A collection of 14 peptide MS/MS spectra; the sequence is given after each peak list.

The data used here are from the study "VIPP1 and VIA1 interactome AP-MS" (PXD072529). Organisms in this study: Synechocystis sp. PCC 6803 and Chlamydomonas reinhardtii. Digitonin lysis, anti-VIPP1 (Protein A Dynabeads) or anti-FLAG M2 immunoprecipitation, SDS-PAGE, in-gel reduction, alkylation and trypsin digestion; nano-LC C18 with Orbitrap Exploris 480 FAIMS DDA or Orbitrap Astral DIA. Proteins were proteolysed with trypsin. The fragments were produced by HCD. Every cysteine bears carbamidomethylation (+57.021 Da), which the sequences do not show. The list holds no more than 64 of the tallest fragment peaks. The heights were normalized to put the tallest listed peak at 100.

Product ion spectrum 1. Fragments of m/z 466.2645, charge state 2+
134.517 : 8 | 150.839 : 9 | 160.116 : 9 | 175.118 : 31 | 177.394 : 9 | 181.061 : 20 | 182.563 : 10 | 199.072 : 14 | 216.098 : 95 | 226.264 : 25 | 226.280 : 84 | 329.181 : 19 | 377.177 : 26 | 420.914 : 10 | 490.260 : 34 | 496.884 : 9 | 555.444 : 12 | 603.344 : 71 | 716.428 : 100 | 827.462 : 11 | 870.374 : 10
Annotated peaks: 716.428 is y6, 216.098 is b2, 603.344 is y5, 490.260 is y4, 175.118 is y1, 377.177 is y3, 329.181 is b3, 199.072 is b2-NH3, 827.462 is y7-NH3
Putative peptide: SQLLLSDR (99%)

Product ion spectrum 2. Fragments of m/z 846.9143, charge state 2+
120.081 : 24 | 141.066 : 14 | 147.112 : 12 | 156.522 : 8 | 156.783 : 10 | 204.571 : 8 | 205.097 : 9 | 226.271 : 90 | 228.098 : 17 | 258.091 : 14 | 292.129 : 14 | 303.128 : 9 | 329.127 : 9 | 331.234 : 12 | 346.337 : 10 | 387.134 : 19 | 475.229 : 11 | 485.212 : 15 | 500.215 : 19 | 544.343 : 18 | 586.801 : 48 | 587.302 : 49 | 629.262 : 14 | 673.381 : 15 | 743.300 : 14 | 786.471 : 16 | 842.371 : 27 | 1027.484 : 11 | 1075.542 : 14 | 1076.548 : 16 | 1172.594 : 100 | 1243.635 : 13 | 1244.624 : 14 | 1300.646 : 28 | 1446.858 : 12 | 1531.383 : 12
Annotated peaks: 1172.594 is y10, 587.302 is y10++ M+1, 586.801 is y10++, 1300.646 is y12, 120.081 is immonium F, 500.215 is PCEL internal, 387.134 is PCE internal, 544.343 is y5, 228.098 is b3-H2O, 1076.548 is y9 M+1, 786.471 is y7, 673.381 is y6, 141.066 is b2-H2O, 743.300 is PCELEN internal, 629.262 is PCELE internal, 1075.542 is y9, 258.091 is PC internal, 292.129 is SFG internal, 1243.635 is y11, 147.112 is y1, 331.234 is y3, 329.127 is APC internal, 205.097 is FG internal
Putative peptide: GTSFGAPCELENVLAK (99%)

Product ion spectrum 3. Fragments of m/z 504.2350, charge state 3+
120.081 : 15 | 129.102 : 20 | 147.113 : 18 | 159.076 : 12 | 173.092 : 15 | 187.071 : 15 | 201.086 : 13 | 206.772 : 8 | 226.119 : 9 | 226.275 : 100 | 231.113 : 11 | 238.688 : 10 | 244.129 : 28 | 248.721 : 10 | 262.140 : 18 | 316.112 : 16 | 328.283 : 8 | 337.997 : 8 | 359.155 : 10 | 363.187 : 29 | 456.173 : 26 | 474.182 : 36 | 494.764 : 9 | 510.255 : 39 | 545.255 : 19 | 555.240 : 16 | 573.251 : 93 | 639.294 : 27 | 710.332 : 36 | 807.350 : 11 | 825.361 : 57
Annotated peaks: 573.251 is b5, 825.361 is y7, 510.255 is y4, 474.182 is b4, 710.332 is y6, 363.187 is y3, 244.129 is b2, 639.294 is y5, 456.173 is b4-H2O, 129.102 is y1-H2O, 545.255 is a5, 147.113 is y1, 262.140 is y2, 316.112 is DAE internal, 555.240 is b5-H2O, 173.092 is y3-H2O++, 120.081 is immonium F, 187.071 is DA internal, 201.086 is AE internal, 159.076 is DA-CO internal, 807.350 is y7-H2O, 359.155 is b3, 226.119 is b2-H2O
Putative peptide: KDDDVIDAEFTDK (99%)

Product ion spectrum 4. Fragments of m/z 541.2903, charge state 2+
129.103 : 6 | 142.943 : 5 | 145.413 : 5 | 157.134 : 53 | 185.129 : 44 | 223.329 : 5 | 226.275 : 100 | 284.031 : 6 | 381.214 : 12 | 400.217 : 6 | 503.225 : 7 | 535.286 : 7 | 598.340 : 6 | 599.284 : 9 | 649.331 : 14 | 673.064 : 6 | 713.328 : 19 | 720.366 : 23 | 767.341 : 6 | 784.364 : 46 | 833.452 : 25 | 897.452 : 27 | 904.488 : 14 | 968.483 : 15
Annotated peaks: 157.134 is a2, 784.364 is y7, 185.129 is b2, 897.452 is y8, 833.452 is y8-CH4SO, 720.366 is y7-CH4SO, 713.328 is y6, 968.483 is y9, 649.331 is y6-CH4SO, 904.488 is y9-CH4SO, 381.214 is y3, 599.284 is y5, 535.286 is y5-CH4SO, 129.103 is y1-H2O, 767.341 is y7-NH3
Putative peptide: IAIANAM(ox)YAK (99%)

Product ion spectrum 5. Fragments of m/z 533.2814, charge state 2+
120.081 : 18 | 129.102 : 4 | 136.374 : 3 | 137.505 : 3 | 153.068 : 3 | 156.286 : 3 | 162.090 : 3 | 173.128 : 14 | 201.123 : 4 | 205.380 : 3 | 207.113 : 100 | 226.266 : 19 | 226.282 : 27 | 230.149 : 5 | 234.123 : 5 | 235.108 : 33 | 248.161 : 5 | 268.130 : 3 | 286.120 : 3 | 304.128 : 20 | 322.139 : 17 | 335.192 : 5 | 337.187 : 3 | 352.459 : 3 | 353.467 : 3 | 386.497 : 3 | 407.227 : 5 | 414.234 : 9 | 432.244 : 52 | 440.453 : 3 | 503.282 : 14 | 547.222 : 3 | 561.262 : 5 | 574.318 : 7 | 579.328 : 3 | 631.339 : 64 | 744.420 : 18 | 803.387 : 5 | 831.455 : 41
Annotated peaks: 207.113 is a2, 631.339 is y7, 432.244 is y4, 831.455 is y9, 235.108 is b2, 304.128 is b3-H2O, 120.081 is immonium F, 744.420 is y8, 322.139 is b3, 503.282 is y5, 173.128 is SL-CO internal, 414.234 is y4-H2O, 574.318 is y6, 248.161 is y2, 407.227 is y9-H2O++, 335.192 is y3, 230.149 is y2-H2O, 129.102 is y1-H2O, 201.123 is SL internal
Putative peptide: SFSLGAAPSTK (99%)

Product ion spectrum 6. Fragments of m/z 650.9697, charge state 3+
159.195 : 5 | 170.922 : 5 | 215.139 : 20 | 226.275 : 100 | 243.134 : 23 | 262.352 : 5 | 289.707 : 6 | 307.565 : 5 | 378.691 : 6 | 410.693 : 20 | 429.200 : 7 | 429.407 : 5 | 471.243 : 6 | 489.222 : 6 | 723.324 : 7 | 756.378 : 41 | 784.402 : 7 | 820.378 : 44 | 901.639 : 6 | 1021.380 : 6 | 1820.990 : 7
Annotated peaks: 820.378 is y7, 756.378 is y7-CH4SO, 243.134 is b2, 410.693 is y7++, 215.139 is a2, 723.324 is y6, 429.200 is DLAE internal, 784.402 is b7, 471.243 is b4, 378.691 is y7-CH4SO++, 489.222 is y4-CH4SO
Putative peptide: LEIDLAEAEM(ox)PGLM(ox)ACR (90%)

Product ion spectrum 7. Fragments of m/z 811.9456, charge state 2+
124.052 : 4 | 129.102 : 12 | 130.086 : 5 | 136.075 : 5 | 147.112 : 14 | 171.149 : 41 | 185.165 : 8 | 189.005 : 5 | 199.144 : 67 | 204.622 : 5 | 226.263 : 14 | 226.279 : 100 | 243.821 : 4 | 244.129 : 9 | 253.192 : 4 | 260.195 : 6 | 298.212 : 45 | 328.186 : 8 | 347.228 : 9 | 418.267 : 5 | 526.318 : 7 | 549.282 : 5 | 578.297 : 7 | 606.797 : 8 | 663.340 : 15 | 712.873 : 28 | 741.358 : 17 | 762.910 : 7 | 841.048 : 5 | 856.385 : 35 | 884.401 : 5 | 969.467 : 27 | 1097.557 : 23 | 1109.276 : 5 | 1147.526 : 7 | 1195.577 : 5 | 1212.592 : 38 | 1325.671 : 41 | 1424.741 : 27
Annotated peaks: 199.144 is b2, 298.212 is b3, 171.149 is a2, 1325.671 is y11, 1212.592 is y10, 856.385 is y7, 712.873 is y12++, 969.467 is y8, 1424.741 is y12, 1097.557 is y9, 741.358 is y6, 663.340 is y11++, 147.112 is y1, 129.102 is y1-H2O, 244.129 is DK internal, 347.228 is y3, 328.186 is VLD internal, 606.797 is y10++, 526.318 is b5, 578.297 is y5, 260.195 is y2, 418.267 is y4, 549.282 is y9++, 136.075 is immonium Y, 130.086 is y1-NH3
Putative peptide: VVVLDKLDYCASLK (99%)

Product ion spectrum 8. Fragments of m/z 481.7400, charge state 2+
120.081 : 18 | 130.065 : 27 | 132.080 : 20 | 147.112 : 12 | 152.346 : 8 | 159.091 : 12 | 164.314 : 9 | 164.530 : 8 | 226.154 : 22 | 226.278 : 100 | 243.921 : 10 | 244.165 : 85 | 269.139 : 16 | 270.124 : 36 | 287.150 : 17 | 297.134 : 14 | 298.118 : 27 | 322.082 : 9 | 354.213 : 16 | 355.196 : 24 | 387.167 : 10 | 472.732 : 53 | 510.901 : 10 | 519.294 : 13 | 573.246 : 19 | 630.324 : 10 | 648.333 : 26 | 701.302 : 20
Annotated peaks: 244.165 is y2, 472.732 is prec-H2O++, 298.118 is b2-NH3, 648.333 is y5, 355.196 is y3-NH3, 226.154 is y2-H2O, 701.302 is b5-H2O, 573.246 is b4-H2O, 120.081 is immonium F, 287.150 is a2, 354.213 is y3-H2O, 297.134 is b2-H2O, 519.294 is y4, 159.091 is immonium W, 147.112 is y1, 630.324 is y5-H2O
Putative peptide: QWEFQPK (98%)

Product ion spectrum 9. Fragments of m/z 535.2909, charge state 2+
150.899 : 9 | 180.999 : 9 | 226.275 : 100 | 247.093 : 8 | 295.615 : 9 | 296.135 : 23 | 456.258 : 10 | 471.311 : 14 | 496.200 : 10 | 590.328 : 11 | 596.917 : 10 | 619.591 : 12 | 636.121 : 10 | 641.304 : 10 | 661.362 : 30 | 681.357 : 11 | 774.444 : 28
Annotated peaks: 661.362 is y6, 774.444 is y7, 296.135 is b3, 590.328 is y5, 456.258 is y8++
Putative peptide: TGHLASTNLR (90%)

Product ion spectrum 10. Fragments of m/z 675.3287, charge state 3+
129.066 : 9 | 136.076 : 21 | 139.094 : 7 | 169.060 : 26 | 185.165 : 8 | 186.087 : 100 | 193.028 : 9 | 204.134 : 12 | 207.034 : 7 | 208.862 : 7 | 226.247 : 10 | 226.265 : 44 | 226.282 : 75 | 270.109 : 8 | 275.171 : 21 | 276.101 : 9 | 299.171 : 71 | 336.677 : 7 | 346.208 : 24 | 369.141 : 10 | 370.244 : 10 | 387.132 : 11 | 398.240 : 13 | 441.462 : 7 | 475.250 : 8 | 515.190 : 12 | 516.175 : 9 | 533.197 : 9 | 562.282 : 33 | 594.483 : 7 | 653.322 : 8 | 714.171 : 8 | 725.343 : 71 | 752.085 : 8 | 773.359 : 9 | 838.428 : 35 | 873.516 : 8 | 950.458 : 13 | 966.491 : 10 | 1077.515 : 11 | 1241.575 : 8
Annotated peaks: 186.087 is b2, 725.343 is y7, 299.171 is b3, 838.428 is y8, 562.282 is y6, 169.060 is b2-NH3, 346.208 is y4, 275.171 is y3, 136.076 is immonium Y, 398.240 is b4, 204.134 is y2, 1077.515 is y10-NH3, 966.491 is y9, 370.244 is a4, 276.101 is M(ox)Q internal, 129.066 is AG internal, 475.250 is y5, 1241.575 is y11
Putative peptide: GQLVQQEM(ox)QQLYSEAAGK (99%)

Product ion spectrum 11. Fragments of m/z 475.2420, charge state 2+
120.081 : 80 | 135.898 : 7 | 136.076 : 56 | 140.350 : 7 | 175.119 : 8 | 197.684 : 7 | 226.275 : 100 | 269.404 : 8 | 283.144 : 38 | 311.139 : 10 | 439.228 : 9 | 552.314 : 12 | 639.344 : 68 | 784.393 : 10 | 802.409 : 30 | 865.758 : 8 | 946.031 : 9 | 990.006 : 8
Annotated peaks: 120.081 is immonium F, 639.344 is y5, 136.076 is immonium Y, 283.144 is a2, 802.409 is y6, 552.314 is y4, 311.139 is b2, 784.393 is y6-H2O, 439.228 is y3, 175.119 is y1
Putative peptide: FYSITYR (99%)

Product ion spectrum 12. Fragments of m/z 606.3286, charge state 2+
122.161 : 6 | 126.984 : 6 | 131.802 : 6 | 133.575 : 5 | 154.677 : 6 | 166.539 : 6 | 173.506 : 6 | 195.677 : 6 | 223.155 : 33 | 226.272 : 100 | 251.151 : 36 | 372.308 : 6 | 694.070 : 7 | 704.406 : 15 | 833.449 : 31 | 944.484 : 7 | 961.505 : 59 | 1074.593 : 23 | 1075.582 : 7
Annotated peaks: 961.505 is y8, 251.151 is b2, 223.155 is a2, 833.449 is y7, 1074.593 is y9, 704.406 is y6, 944.484 is y8-NH3
Putative peptide: HLQETAPFLR (90%)

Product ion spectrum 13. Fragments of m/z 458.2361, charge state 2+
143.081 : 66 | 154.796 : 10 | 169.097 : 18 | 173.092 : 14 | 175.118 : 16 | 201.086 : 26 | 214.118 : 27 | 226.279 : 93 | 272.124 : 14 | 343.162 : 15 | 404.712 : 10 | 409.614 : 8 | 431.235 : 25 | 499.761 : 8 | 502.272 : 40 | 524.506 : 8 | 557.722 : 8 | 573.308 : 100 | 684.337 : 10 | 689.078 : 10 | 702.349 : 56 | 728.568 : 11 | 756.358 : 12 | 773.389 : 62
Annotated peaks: 573.308 is y6, 143.081 is b2, 773.389 is y8, 702.349 is y7, 502.272 is y5, 214.118 is b3, 201.086 is AE internal, 431.235 is y4, 175.118 is y1, 343.162 is b4, 173.092 is AE-CO internal, 272.124 is AAE internal, 756.358 is y8-NH3, 684.337 is y7-H2O
Putative peptide: AAAEAANAAR (99%)

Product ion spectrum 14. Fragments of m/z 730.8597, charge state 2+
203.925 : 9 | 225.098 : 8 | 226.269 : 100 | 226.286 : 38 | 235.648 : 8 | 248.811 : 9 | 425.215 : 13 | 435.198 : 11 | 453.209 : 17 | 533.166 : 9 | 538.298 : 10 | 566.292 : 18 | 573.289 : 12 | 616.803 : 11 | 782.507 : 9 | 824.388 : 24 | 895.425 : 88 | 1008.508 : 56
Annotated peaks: 895.425 is y8, 1008.508 is y9, 824.388 is y7, 566.292 is b5, 453.209 is b4, 425.215 is a4, 573.289 is y10++, 435.198 is b4-H2O, 616.803 is y11++, 538.298 is a5, 225.098 is SH internal
Putative peptide: LDSHLAEQFSTGR (90%)